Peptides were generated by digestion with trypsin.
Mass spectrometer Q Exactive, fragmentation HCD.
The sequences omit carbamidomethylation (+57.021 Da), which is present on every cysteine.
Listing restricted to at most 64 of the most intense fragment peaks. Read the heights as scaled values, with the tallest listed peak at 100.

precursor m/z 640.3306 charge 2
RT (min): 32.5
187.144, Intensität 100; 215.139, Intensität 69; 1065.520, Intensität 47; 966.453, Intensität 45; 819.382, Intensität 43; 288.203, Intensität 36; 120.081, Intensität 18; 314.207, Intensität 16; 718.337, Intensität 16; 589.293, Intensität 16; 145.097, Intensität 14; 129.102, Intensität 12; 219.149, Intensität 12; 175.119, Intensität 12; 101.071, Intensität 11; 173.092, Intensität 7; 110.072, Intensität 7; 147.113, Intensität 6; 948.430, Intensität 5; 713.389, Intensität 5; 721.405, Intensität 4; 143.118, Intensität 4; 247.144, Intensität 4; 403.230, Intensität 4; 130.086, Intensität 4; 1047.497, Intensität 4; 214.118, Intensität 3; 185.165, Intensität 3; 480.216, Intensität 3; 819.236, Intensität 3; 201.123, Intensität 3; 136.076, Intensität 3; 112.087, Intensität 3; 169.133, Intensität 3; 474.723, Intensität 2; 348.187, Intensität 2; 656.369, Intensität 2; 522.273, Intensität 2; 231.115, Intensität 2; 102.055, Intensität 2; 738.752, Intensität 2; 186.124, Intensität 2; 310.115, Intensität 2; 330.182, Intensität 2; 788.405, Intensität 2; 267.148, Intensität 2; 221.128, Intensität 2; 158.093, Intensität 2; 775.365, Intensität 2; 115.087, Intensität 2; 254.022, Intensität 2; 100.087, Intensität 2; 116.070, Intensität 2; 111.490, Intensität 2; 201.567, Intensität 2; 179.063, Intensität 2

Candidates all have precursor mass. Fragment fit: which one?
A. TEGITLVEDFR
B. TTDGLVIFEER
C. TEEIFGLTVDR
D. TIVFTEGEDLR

The answer is D.

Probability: 99%
Peak identities: imm. E at 102.055, imm. R-NH3 at 112.087, imm. F at 120.081, y1-NH3 at 158.093, y1 at 175.119, a2 at 187.144, b2 at 215.139, internal VF-CO at 219.149, internal VF at 247.144, y2 at 288.203, b3 at 314.207, y3 at 403.230, y8-H2O^2 at 474.723, y5 at 589.293, y6 at 718.337, y7 at 819.382, y8 at 966.453, y9 at 1065.520